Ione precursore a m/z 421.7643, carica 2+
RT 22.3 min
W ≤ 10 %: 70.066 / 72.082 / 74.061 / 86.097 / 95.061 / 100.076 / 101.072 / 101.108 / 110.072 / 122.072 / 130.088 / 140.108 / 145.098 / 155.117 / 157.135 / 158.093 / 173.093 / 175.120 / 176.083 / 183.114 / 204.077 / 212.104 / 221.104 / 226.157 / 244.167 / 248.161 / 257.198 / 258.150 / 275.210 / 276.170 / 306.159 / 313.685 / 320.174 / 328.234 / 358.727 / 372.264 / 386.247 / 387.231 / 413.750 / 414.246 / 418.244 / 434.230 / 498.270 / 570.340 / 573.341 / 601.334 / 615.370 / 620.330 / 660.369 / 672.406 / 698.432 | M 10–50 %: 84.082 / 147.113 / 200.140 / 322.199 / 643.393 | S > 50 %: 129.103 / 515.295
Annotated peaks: [(175.120, "y1 +R"), (276.170, "y2 +T"), (418.244, "y4 +AA"), (515.295, "y5 +P"), (258.150, "y5 2+"), (643.393, "y6 +K"), (322.199, "y6 2+"), (386.247, "y7 2+ +K"), (200.140, "b2 +AK"), (328.234, "b3 +K"), (158.093, "y1-NH3"), (498.270, "y5-NH3"), (313.685, "y6-NH3 2+"), (183.114, "b2-NH3"), (70.066, "Imm-P"), (74.061, "Imm-T"), (84.082, "Imm-K-NH3"), (101.108, "Imm-K")]
Assignment: AKKPAATR
P(correct): 98%
Theoretical neutral mass: 841.5134 Da | Mass error: +0.8 ppm | Intensity explained: 44% | From protein: Histone H1.1 (H1-1, Q02539) | Position in protein: 156-163 | Order not fixed by the main ion series: none

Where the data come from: The sample was obtained from Homo sapiens. The sample: strain: U2OS; material: cells (histone gel bands from total extract). Digestion of the proteins employed trypsin. Setup: Q Exactive HF, HCD.